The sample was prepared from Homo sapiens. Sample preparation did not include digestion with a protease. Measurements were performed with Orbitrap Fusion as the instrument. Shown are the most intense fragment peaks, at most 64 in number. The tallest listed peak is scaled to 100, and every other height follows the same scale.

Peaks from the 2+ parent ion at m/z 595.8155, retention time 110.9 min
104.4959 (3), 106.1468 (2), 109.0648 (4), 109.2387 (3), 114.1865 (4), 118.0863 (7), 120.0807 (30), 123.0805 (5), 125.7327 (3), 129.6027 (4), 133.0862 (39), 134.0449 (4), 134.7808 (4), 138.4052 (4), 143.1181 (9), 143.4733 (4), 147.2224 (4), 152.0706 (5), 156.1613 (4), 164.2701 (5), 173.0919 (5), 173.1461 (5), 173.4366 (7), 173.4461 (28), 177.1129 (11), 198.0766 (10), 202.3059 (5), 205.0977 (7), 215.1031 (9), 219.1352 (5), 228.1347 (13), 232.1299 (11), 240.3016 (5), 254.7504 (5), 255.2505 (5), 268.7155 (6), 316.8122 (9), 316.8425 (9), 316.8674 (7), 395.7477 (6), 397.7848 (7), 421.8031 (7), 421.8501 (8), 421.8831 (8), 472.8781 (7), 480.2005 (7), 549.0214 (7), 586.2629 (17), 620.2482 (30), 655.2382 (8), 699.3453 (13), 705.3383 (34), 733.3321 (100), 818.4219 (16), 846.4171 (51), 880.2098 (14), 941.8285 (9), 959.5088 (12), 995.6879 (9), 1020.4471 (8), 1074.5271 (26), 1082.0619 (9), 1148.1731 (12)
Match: FGYDHLILNV
ID confidence: confident
Chemical formula: C57H83N13O15 | Error: +2.8 ppm | Explained intensity: 42% | Bonds covered: 6 of 9 | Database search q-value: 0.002 | Source protein: Eukaryotic translation initiation factor 3 subunit G (EIF3G, O75821) | Protein positions: 303-312 | Organism: Homo sapiens | Neutral mass: 1189.616 Da | Stretches of unproven order: F1-G2, Y3-H5
What each peak is:
ion	m/z
y1	118.0863
y2	232.1299
b2	205.0977
b5	620.2482
b6	733.3321
b7	846.4171
b8	959.5088
y2-17	215.1031
a6	705.3383
a7	818.4219
imm F	120.0807